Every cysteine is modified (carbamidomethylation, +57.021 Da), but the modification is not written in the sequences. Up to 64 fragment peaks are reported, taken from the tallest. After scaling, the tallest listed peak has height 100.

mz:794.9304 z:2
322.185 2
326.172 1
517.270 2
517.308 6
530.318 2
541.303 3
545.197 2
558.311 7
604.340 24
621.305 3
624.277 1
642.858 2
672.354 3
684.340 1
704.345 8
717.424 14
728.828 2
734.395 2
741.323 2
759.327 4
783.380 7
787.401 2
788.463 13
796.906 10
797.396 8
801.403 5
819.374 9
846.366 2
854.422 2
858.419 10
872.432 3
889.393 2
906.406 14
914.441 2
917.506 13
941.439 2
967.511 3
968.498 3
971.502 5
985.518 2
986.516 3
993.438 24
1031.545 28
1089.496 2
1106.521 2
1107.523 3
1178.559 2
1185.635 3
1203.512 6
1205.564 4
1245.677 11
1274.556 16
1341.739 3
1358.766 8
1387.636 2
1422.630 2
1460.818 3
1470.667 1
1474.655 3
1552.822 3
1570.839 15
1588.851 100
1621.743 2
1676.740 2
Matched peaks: 517.308 is y_4, 604.340 is y_5, 717.424 is y_6, 788.463 is y_7, 917.506 is y_8, 1031.545 is y_9, 1245.677 is y_10, 1358.766 is y_11, 558.311 is b_4, 672.354 is b_5, 801.403 is b_6, 872.432 is b_7, 985.518 is b_8, 1341.739 is y_11-NH3, 326.172 is b_3-H2O, 783.380 is b_6-H2O, 854.422 is b_7-H2O, 967.511 is b_8-H2O, 968.498 is b_8-NH3, 530.318 is a_4, 1588.851 is precursor, 986.516 is b_8 iso1
Top candidate: ETLK[hydroxyisobutyryl]NEALSTQLR (strong)
PTMs: hydroxyisobutyrylation on K4; Calculated monoisotopic mass: 1587.8468 Da; Explained intensity: 57%; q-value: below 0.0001; Protein: Glutamine--tRNA ligase (Qars1, Q8BML9); Residues: 22-34; Order taken from the database: E1-T2, T10-R13

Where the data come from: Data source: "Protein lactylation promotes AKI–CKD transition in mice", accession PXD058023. Organism of origin: Mus musculus. The sample: material: kidney. The protein sample was treated with trypsin for digestion. Instrument = timsTOF Pro. Multiply charged fragments may be listed at their singly charged m/z, since the data were charge-deconvoluted.